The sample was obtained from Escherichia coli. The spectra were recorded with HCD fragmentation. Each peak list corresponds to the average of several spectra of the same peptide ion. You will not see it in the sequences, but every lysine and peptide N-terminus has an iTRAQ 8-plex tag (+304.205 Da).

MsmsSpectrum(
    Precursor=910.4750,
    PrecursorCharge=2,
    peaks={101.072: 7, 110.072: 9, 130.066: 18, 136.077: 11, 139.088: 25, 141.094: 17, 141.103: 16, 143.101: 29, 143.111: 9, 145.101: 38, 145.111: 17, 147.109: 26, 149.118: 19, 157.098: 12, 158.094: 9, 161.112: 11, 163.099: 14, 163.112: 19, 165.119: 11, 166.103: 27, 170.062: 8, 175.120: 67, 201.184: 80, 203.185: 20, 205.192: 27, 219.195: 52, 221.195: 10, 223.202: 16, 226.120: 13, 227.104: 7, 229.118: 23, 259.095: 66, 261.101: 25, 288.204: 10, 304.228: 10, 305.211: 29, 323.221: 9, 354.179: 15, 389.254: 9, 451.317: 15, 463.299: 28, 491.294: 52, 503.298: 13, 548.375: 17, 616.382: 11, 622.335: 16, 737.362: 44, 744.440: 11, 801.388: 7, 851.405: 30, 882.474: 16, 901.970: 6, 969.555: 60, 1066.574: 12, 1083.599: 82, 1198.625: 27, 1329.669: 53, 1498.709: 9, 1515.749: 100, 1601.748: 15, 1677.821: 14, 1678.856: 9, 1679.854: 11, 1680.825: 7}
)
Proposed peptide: WMDNPQQLNTLR
Confidence in the match: near certain
Alternative assignments: none found
Backbone bonds with an ion: 10 of 11 | Source protein: Periplasmic trehalase (treA, P13482) | Species: Escherichia coli
Peak annotations:
immonium Q	101.072
y1-NH3	158.094
y1	175.120
int. PQ	226.120
y2	288.204
intact tag	305.211
int. PQQ	354.179
y3	389.254
a1	463.299
b1	491.294
y4	503.298
y5	616.382
b2	622.335
b3	737.362
y6	744.440
b4	851.405
parent-NH3(2+)	901.970
y8	969.555
y9-NH3	1066.574
y9	1083.599
y10	1198.625
y11	1329.669